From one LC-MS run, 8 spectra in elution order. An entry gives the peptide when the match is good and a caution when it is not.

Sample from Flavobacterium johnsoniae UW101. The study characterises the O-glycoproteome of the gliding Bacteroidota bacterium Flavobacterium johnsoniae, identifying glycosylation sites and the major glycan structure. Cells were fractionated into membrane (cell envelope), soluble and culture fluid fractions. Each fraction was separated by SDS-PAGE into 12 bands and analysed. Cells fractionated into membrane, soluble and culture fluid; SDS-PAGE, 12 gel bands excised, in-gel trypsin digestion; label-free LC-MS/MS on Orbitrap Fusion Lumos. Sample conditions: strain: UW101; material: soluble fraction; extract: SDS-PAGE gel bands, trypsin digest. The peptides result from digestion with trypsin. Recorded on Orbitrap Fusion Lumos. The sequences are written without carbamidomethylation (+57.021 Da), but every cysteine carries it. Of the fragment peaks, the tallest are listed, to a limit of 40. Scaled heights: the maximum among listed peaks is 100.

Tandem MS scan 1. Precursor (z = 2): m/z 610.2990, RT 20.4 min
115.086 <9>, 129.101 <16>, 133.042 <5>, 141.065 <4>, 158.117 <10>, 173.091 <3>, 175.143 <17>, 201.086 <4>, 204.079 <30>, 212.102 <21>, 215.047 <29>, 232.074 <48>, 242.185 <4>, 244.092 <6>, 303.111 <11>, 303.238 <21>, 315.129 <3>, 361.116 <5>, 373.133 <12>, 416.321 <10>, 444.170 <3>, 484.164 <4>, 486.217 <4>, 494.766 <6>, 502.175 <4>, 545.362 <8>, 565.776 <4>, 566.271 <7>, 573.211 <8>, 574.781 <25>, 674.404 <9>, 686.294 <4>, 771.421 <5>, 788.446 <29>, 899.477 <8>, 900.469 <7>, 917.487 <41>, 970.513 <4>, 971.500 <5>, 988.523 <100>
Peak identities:
133.04 imm(C(cam))
158.12 y1-NH3+
173.09 internal AE-CO
175.14 y1+
201.09 internal AE
204.08 a2+
232.07 b2+
242.19 internal LK
244.09 internal EN
303.11 b3+
303.24 y2+
315.13 internal AEN
361.12 internal CAE
373.13 internal ENE
416.32 y3+
444.17 internal AENE
486.22 internal NEEL
494.77 y8++
502.18 internal ENEE
545.36 y4+
565.78 y9-H2O++
566.27 y9-NH3++
574.78 y9++
674.40 y5+
771.42 y6-NH3+
788.45 y6+
899.48 y7-H2O+
900.47 y7-NH3+
917.49 y7+
970.51 y8-H2O+
971.50 y8-NH3+
988.52 y8+
Likeliest peptide: ACAENEELKK(me2)
Certainty: likely
Alternatives: ACAENEELK(me2)K (long shot)
The fragments leave the site open.

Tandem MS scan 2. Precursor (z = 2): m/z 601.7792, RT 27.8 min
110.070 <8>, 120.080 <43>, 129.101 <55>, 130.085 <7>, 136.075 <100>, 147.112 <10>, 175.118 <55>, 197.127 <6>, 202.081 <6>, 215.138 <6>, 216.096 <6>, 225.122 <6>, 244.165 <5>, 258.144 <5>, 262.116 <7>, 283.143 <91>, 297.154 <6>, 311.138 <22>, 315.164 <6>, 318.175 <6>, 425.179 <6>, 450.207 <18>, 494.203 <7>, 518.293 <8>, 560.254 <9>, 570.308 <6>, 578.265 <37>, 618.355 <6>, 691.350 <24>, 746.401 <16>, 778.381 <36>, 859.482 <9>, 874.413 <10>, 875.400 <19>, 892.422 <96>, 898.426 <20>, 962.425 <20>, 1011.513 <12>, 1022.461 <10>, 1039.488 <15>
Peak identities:
120.08 imm(F)
136.08 imm(Y)
175.12 y1+
202.08 internal NS
262.12 internal FN
283.14 a2+
297.15 internal NSI-H2O
311.14 b2+
315.16 internal NSI
425.18 b3+
450.21 y3+
494.20 b4-H2O+
560.25 y4-H2O+
578.27 y4+
691.35 y5+
778.38 y6+
874.41 y7-H2O+
875.40 y7-NH3+
892.42 y7+
1022.46 y8-NH3+
1039.49 y8+
Likeliest peptide: YFNSIQGW(diox)R
Certainty: very likely
Alternatives: n/a
PTMs: dioxidation on W8; Monoisotopic mass: 1201.5516 Da; Error: -6.5 ppm; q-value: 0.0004

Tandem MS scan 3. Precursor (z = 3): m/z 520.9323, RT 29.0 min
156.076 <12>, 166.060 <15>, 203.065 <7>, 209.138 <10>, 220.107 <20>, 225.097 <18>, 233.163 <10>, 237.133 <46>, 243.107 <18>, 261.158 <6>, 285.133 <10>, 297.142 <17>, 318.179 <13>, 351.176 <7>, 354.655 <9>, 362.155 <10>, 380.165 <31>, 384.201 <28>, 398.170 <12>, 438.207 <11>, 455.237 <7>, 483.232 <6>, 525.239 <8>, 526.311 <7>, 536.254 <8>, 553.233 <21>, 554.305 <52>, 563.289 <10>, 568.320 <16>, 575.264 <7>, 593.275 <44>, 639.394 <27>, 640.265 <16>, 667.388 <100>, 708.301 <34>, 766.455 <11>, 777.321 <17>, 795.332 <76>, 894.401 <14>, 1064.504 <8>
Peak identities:
156.08 y1+
203.07 internal SD
209.14 a2+
225.10 y2-H2O+
233.16 internal FL-CO
237.13 b2+
243.11 y2+
261.16 internal FL
285.13 internal HF
297.14 y6++
318.18 internal FLG
351.18 internal GGVH
354.66 y7++
362.16 y3-H2O+
380.17 y3+
384.20 b3+
398.17 y8++
455.24 internal HFLG
526.31 a5+
536.25 y5+
554.31 b5+
575.26 y6-H2O+
593.28 y6+
639.39 a6+
667.39 b6+
708.30 y7+
766.46 b7+
777.32 y8-H2O+
795.33 y8+
894.40 y9+
1064.50 y11+
Likeliest peptide: VHFLGLVSDGGVHSH
Certainty: near certain
Alternatives: n/a
PTMs: none; Monoisotopic mass: 1559.7845 Da; Error: -6.0 ppm; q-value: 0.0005

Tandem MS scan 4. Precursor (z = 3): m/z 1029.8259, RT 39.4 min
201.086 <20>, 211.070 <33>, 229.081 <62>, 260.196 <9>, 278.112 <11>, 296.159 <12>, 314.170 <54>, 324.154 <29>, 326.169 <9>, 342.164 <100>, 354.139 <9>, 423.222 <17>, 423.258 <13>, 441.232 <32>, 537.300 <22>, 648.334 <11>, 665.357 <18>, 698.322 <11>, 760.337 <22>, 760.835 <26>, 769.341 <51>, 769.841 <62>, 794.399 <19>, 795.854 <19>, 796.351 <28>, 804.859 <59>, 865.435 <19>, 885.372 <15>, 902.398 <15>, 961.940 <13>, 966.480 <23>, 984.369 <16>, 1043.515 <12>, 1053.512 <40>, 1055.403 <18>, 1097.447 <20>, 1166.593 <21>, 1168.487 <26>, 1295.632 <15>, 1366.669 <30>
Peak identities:
201.09 a2+
211.07 b2-H2O+
229.08 b2+
260.20 y2+
278.11 internal YN
314.17 a3+
324.15 b3-H2O+
342.16 b3+
423.22 b4-H2O+
423.26 y3+
441.23 b4+
537.30 y4+
665.36 y5+
760.34 b13-H2O++
760.84 b13-NH3++
769.34 b13++
769.84 b13++ iso1
794.40 y6+
795.85 b14-H2O++
796.35 b14-NH3++
804.86 b14++
865.44 y7+
966.48 y8+
1043.52 b9+
1053.51 y9+
1166.59 y10+
1295.63 y11+
1366.67 y12+
Likeliest peptide: (ac)-EGLVLTNHHCGYNAIAELSTAEQNYLK
Certainty: very likely
Alternatives: n/a
PTMs: acetylation on the N-terminus; Monoisotopic mass: 3086.4767 Da; Error: -6.8 ppm; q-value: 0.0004

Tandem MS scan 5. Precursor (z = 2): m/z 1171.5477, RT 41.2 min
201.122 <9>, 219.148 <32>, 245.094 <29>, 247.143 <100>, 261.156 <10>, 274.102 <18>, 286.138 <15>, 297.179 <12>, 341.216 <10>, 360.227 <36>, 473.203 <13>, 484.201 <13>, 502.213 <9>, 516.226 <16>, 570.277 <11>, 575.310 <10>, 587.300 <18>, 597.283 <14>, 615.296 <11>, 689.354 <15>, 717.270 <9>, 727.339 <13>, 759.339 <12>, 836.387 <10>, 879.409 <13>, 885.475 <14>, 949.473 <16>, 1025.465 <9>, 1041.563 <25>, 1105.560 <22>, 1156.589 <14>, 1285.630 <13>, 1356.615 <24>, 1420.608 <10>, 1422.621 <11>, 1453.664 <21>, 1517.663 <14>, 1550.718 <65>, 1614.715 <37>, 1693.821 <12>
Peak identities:
201.12 a2+
261.16 y2+
274.10 internal TDG
286.14 internal DGL
484.20 b5-H2O+
502.21 b5+
587.30 a6+
597.28 b6-H2O+
615.30 b6+
727.34 y13-CH4SO++
759.34 y13++
949.47 y17++
1025.47 y9-CH4SO+
1356.62 y12-CH4SO+
1420.61 y12+
1453.66 y13-CH4SO+
1517.66 y13+
1550.72 y14-CH4SO+
1614.72 y14+
Likeliest peptide: EVTDGLLPPPAYFSM(ox)NVAM(diox)NK
Certainty: long shot
Alternatives: n/a

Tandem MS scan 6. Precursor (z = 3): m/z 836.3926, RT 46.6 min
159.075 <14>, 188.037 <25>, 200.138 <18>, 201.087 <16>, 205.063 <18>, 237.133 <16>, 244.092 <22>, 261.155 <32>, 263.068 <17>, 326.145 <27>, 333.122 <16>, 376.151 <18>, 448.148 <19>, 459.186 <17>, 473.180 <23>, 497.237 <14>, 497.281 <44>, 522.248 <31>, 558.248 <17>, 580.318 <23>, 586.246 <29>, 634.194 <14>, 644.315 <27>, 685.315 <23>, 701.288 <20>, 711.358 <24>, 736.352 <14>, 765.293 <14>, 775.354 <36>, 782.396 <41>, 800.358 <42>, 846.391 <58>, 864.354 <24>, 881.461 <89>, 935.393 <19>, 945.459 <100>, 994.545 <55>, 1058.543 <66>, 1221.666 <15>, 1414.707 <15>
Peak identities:
261.16 y2+
497.28 y4+
580.32 y5-CH4SO+
634.19 b7-H2O+
644.32 y5+
711.36 y6-CH4SO+
765.29 b8+
775.35 y6+
782.40 y7-CH4SO+
846.39 y7+
864.35 b9+
881.46 y8-CH4SO+
935.39 b10+
945.46 y8+
994.55 y9-CH4SO+
1058.54 y9+
1221.67 y11-CH4SO+
1414.71 y12+
Likeliest peptide: GMGGAM(diox)DLVASAENIIVAMM(ox)HVNK
Certainty: long shot
Alternatives: GM(diox)GGAMDLVASAENIIVAMM(ox)HVNK (long shot)
The fragments leave the site open.

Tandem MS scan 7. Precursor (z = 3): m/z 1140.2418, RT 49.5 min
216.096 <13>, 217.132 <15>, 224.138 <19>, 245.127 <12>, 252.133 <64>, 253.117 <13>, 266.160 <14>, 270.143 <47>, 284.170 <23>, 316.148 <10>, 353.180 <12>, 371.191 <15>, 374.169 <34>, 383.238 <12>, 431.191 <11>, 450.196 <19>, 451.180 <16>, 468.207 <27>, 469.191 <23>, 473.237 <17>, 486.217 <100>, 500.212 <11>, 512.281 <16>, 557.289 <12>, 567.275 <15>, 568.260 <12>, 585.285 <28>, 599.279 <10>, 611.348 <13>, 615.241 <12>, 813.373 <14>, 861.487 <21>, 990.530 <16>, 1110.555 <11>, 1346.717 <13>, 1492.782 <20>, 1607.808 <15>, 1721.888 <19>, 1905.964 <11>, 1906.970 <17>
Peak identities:
216.10 internal NT
217.13 internal PF-CO
245.13 internal PF
252.13 b2-H2O+
253.12 b2-NH3+
266.16 y2-H2O+
270.14 b2+
284.17 y2+
316.15 internal TDV
353.18 b3-H2O+
371.19 b3+
374.17 internal PFE
383.24 y3+
431.19 internal GPFE
468.21 b4-H2O+
469.19 b4-NH3+
473.24 internal PFEV
486.22 b4+
512.28 y4+
557.29 a5+
567.28 b5-H2O+
568.26 b5-NH3+
585.29 b5+
611.35 y5+
861.49 y7+
990.53 y8+
1492.78 y12+
1607.81 y13+
1905.96 y16+
1906.97 y16+ iso1
Likeliest peptide: (ac)-LNTDVVNSGPFEVVNALDFNQIEHLVEVHK
Certainty: long shot
Alternatives: n/a

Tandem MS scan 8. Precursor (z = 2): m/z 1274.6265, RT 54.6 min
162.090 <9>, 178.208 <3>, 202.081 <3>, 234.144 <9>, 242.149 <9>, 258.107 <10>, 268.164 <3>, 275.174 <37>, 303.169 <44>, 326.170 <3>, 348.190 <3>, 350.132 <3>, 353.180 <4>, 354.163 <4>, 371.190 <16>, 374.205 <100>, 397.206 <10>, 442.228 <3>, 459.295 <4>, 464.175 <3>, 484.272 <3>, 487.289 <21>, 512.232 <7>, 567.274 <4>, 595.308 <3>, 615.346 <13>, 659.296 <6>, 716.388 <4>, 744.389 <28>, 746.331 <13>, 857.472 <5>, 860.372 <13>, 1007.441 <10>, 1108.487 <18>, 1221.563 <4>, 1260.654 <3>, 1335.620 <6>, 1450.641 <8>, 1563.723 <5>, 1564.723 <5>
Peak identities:
202.08 internal NS
234.14 y2+
242.15 internal IQ
258.11 internal QE
275.17 a2+
303.17 b2+
348.19 internal YAI
350.13 internal SFD
353.18 internal IQE-H2O
371.19 internal IQE
374.21 b3+
397.21 y3+
442.23 internal AIQE
459.30 a4+
464.18 internal NSFD
484.27 internal IQEL
487.29 b4+
512.23 y4+
615.35 b5+
659.30 y5+
716.39 a6+
744.39 b6+
746.33 y6+
857.47 b7+
860.37 y7+
1007.44 y8+
1108.49 y9+
1221.56 y10+
1335.62 y11+
1450.64 y12+
1563.72 y13+
1564.72 y13+ iso1
Likeliest peptide: (+26)-IYAIQELQLDNITFNSFDYSK
Certainty: very likely
Alternatives: n/a
PTMs: an acetaldehyde adduct on the N-terminus; Monoisotopic mass: 2547.2533 Da; Error: -5.8 ppm; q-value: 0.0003